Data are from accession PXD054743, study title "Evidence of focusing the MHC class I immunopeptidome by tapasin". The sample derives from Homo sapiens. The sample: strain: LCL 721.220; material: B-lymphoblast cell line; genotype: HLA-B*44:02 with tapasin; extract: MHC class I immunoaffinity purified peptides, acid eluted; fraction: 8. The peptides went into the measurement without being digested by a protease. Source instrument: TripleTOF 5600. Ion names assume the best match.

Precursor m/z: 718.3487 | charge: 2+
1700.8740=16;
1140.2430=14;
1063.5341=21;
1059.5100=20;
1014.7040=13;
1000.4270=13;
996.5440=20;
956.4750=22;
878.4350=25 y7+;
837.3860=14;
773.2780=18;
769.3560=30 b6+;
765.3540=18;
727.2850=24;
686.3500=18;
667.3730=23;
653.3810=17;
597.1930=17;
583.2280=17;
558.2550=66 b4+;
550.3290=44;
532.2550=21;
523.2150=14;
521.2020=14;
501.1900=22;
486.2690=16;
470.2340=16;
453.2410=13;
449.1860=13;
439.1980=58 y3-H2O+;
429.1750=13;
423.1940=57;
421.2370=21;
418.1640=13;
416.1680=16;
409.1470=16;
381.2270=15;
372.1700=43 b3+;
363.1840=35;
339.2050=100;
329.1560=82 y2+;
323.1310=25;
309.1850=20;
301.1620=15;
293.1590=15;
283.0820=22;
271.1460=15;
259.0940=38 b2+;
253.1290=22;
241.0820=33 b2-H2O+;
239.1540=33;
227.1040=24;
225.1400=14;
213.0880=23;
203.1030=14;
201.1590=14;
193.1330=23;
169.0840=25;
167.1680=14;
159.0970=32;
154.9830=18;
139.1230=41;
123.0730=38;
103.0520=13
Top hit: EELWPNPLQFY
Certainty: 0.98
Modified residues: none | Molecular formula: C70H94N14O19 | Monoisotopic mass: 1434.6820 Da | Matched intensity: 24% | Cleavages seen: 5 of 10 | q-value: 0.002 | Protein: Testis-specific Y-encoded-like protein 5 (TSPYL5, Q86VY4) | Protein positions: 371-381 | Taxon: Homo sapiens | Measured neutral mass: 1434.683 Da